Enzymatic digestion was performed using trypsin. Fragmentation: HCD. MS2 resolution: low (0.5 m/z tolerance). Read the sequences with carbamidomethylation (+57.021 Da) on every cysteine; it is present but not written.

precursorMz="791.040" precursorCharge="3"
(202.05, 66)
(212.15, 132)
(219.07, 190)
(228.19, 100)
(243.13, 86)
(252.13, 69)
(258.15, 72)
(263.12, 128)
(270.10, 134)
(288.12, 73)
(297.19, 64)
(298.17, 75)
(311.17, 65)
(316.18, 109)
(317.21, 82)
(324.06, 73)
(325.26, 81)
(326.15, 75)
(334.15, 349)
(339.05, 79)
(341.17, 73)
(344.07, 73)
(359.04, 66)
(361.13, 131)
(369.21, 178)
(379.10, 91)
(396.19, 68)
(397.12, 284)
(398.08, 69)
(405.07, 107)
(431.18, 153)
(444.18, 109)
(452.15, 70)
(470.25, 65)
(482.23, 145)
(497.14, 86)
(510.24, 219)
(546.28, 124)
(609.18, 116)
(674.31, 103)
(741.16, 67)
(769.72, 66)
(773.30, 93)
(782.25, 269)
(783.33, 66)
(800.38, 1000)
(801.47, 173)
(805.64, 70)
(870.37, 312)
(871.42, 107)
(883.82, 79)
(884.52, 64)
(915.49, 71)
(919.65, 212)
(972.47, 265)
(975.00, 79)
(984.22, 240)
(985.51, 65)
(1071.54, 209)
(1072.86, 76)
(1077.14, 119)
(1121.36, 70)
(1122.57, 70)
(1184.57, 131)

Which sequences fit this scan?
AM[Oxidation]DAEAGVMISASHNPVQDNGIK
Est. probability: 0.99

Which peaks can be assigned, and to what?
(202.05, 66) unknown
(212.15, 132) unknown
(219.07, 190) b2
(228.19, 100) unknown
(243.13, 86) y2-NH3
(252.13, 69) unknown
(258.15, 72) unknown
(263.12, 128) unknown
(270.10, 134) unknown
(288.12, 73) unknown
(297.19, 64) unknown
(298.17, 75) unknown
(311.17, 65) unknown
(316.18, 109) b3-H2O
(317.21, 82) unknown
(324.06, 73) unknown
(325.26, 81) unknown
(326.15, 75) unknown
(334.15, 349) b3
(339.05, 79) unknown
(341.17, 73) unknown
(344.07, 73) unknown
(359.04, 66) unknown
(361.13, 131) unknown
(369.21, 178) unknown
(379.10, 91) unknown
(396.19, 68) unknown
(397.12, 284) unknown
(398.08, 69) unknown
(405.07, 107) b4
(431.18, 153) y4
(444.18, 109) unknown
(452.15, 70) unknown
(470.25, 65) unknown
(482.23, 145) unknown
(497.14, 86) unknown
(510.24, 219) unknown
(546.28, 124) y5
(609.18, 116) unknown
(674.31, 103) y6
(741.16, 67) unknown
(769.72, 66) unknown
(773.30, 93) y7
(782.25, 269) unknown
(783.33, 66) unknown
(800.38, 1000) unknown
(801.47, 173) unknown
(805.64, 70) unknown
(870.37, 312) y8
(871.42, 107) y8 M+1
(883.82, 79) y17++
(884.52, 64) unknown
(915.49, 71) unknown
(919.65, 212) y18++
(972.47, 265) unknown
(975.00, 79) y19-H2O++
(984.22, 240) y19++
(985.51, 65) unknown
(1071.54, 209) unknown
(1072.86, 76) unknown
(1077.14, 119) y21++
(1121.36, 70) y10
(1122.57, 70) unknown
(1184.57, 131) unknown